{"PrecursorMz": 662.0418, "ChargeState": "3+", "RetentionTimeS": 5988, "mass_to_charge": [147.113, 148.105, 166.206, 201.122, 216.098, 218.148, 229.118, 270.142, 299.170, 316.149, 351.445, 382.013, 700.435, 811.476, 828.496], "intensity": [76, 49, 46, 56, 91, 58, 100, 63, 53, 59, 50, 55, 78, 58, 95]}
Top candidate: IDSLSAQLSQLQK[Acetyl]QLAAK
Reliability: 90%
PTMs: acetylation on K13 | Chemical formula: C86H150N24O29 | Calculated mass: 1983.1001 Da | Error: +1.8 ppm | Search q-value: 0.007 | Protein match: Prelamin-A/C (Lmna, P48678) | Observed mass: 1983.104 Da
Ions assigned: 147.113 -> y(1)+, 218.148 -> y(2)+, 700.435 -> y(6)+, 828.496 -> y(7)+, 229.118 -> b(2)+, 316.149 -> b(3)+, 811.476 -> y(7)-NH3+, 201.122 -> a(2)+, 216.098 -> int(SQ), 299.170 -> int(QK[Acetyl])

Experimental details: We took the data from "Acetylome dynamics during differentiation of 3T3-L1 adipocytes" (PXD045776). The biological material was derived from Mus musculus. Experimental condition: strain: 3T3-L1; material: differentiating adipocyte cells; extract: acetyl-lysine peptide immunoaffinity enrichment. The enzyme used for digestion was trypsin. MS instrument: Q Exactive HF.